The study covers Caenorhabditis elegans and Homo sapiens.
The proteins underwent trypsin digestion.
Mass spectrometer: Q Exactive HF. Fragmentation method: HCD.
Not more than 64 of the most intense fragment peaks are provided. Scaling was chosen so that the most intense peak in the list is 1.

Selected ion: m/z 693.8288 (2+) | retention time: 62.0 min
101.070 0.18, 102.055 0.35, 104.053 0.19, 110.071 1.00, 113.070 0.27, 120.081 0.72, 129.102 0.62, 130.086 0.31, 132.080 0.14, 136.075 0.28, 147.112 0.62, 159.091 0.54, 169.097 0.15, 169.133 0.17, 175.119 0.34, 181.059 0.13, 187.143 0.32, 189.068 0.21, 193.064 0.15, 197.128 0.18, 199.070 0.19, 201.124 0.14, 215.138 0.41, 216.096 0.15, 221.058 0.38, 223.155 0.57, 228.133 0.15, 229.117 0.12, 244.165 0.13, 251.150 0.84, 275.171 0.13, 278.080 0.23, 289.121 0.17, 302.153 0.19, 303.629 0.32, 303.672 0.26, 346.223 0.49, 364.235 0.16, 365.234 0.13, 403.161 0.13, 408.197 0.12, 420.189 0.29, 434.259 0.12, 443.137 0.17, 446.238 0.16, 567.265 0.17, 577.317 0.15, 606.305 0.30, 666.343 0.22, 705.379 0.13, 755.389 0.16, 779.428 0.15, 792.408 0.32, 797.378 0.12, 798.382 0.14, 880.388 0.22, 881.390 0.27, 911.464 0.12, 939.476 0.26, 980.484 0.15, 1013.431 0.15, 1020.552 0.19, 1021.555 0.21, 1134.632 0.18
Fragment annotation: {"147.112": "y(1) +K", "606.305": "y(6)", "705.379": "y(7) +V", "792.408": "y(8) +S", "939.476": "y(9) +F", "221.058": "b(2) +GM[Dioxidation]", "278.080": "b(3) +G", "129.102": "y(1)-H2O", "130.086": "y(1)-NH3", "201.124": "y(2)-NH3", "193.064": "a(2)", "228.133": "internal GGL", "102.055": "imm E", "104.053": "imm M", "120.081": "imm F"}
First choice: GM[Dioxidation]GGLFSVGETTAK
Estimated confidence: 0.85
Also possible: none close
Modified residues: dioxidation on M2; Elemental formula: C58H95N15O22S; Monoisotopic mass: 1385.6497 Da; Error: -4.8 ppm; Explained intensity: 29%; Cleavages seen: 7 of 13; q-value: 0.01; Taxon: Homo sapiens; Observed mass: 1385.643 Da